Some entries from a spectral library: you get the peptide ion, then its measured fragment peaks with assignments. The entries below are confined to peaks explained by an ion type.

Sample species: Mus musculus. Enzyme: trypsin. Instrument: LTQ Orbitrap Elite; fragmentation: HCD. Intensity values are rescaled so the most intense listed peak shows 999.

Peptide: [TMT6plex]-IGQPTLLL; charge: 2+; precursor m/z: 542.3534
528.334  999 <b3+>; 726.434  363 <b5+>; 708.426  350 <b5-H2O+>; 230.170  332 <intact tag>; 400.276  176 <b2+>
181.097  173 <internal PT-H2O>; 343.254  167 <b1+>; 500.339  152 <a3+>; 811.525  134 <a6+>; 839.513  124 <b6+>
698.443  123 <a5+>; 245.185  102 <y2+>; 511.307  83 <b3-NH3+>; 315.259  80 <a1+>; 171.112  47 <internal PT-CO>
199.107  45 <internal PT>; 625.390  44 <b4+>
Est. probability: 99%

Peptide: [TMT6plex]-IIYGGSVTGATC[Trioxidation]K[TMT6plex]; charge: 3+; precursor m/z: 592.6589
376.276  999 <y1+>; 820.477  321 <b6+>; 230.170  252 <intact tag>; 456.339  242 <b2+>; 733.445  234 <b5+>
802.467  204 <b6-H2O+>; 343.254  164 <b1+>; 619.402  125 <b3+>; 792.482  122 <a6+>; 676.427  93 <b4+>
527.271  83 <y2+>; 136.076  81 <immonium Y>; 315.259  66 <a1+>; 159.077  59 <internal TG>; 628.318  36 <y3+>
919.545  32 <b7+>; 891.550  32 <a7+>; 230.113  28 <internal TGA>; 509.259  28 <y2-H2O+>; 756.382  21 <y5+>
201.123  20 <internal VT>
Est. probability: 90%

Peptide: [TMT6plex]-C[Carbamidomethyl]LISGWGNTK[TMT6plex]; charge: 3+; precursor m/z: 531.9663
159.092  999 <immonium W>; 503.285  623 <b2+>; 390.201  576 <b1+>; 376.276  460 <y1+>; 230.171  369 <intact tag>
616.369  331 <b3+>; 648.388  293 <y4+>; 760.423  289 <b5+>; 477.324  270 <y2+>; 703.402  238 <b4+>
631.364  210 <y4-NH3+>; 475.291  169 <a2+>; 591.368  151 <y3+>; 362.206  112 <a1+>; 742.411  110 <b5-H2O+>
574.342  86 <y3-NH3+>; 216.114  79 <internal GW-CO>; 588.376  75 <a3+>; 630.378  72 <y4-H2O+>; 685.389  68 <b4-H2O+>
244.108  65 <internal GW>; 874.461  53 <y6-NH3+>; 459.314  49 <y2-H2O+>; 817.440  48 <y5-NH3+>; 287.677  41 <y3-NH3++>
Est. probability: 99%